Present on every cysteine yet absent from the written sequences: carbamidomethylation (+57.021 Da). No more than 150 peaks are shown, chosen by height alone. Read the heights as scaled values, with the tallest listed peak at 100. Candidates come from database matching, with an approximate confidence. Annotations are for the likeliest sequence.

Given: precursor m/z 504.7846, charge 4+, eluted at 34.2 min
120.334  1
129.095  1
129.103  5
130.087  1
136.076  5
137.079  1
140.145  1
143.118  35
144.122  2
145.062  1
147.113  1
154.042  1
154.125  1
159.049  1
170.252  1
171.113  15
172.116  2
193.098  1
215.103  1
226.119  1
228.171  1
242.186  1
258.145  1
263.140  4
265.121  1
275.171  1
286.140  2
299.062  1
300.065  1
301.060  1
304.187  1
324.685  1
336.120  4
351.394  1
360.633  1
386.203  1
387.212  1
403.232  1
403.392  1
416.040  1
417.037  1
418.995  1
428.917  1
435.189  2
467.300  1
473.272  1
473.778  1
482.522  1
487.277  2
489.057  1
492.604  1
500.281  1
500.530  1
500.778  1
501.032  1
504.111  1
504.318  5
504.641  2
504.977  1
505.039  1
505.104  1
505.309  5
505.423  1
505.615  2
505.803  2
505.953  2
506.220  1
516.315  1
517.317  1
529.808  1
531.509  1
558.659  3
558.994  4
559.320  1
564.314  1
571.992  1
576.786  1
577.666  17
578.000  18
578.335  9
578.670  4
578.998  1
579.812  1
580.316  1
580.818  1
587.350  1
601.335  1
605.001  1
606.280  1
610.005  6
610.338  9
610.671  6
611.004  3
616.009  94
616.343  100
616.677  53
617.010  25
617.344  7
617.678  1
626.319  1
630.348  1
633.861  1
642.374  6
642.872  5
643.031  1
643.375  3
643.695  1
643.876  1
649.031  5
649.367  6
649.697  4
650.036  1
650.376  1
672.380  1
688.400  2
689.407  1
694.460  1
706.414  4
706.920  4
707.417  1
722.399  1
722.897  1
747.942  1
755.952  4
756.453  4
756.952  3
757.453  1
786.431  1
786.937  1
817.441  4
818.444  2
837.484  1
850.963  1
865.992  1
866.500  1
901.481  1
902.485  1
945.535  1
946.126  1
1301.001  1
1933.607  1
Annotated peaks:
- 817.441: y7
- 945.535: y8
- 473.272: y8²⁺
- 642.374: y11²⁺
- 706.414: y12²⁺
- 755.952: y13²⁺
- 837.484: y14²⁺
- 558.659: y14³⁺
- 865.992: y15²⁺
- 577.666: y15³⁺
- 616.009: y16³⁺
- 649.031: y17³⁺
- 171.113: b2
- 286.140: b3
- 633.861: y11-NH3²⁺
- 143.118: a2
- 258.145: a3
- 500.281: precursor-H2O⁴⁺
- 500.530: precursor-NH3⁴⁺
- 215.103: int VD
- 226.119: int PQ
- 228.171: int VK
- 242.186: int IK
- 263.140: int YV
- 336.120: int DGY
- 435.189: int VDGY
- 467.300: int KPQI
- 136.076: immonium Y
- 137.079: immonium Y 13C
- 144.122: a2 13C
- 172.116: b2 13C
- 500.778: precursor-NH3⁴⁺ 13C
- 501.032: precursor-NH3⁴⁺ 13C2
- 558.994: y14³⁺ 13C
- 578.000: y15³⁺ 13C
- 578.335: y15³⁺ 13C2
- 578.670: y15³⁺ 13C3
- 616.343: y16³⁺ 13C
- 616.677: y16³⁺ 13C2
- 617.010: y16³⁺ 13C3
- 642.872: y11²⁺ 13C
- 643.375: y11²⁺ 13C2
- 643.876: y11²⁺ 13C3
- 649.367: y17³⁺ 13C
- 649.697: y17³⁺ 13C2
- 650.036: y17³⁺ 13C3
- 706.920: y12²⁺ 13C
- 707.417: y12²⁺ 13C2
- 756.453: y13²⁺ 13C
- 756.952: y13²⁺ 13C2
- 757.453: y13²⁺ 13C3
- 818.444: y7 13C
- 866.500: y15²⁺ 13C
Best hit: AVDGYVKPQIKQVVPEFV (90%)
Formula: C95H150N22O26
Calculated mass: 2015.1092 Da
Precursor mass error: +0.1 ppm
Cleavages seen: 9 of 17
Measured neutral mass: 2015.109 Da
Order not shown by the fragments: P8-I10, Q12-V18

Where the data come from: Organism: Homo sapiens. Acquired with HCD fragmentation.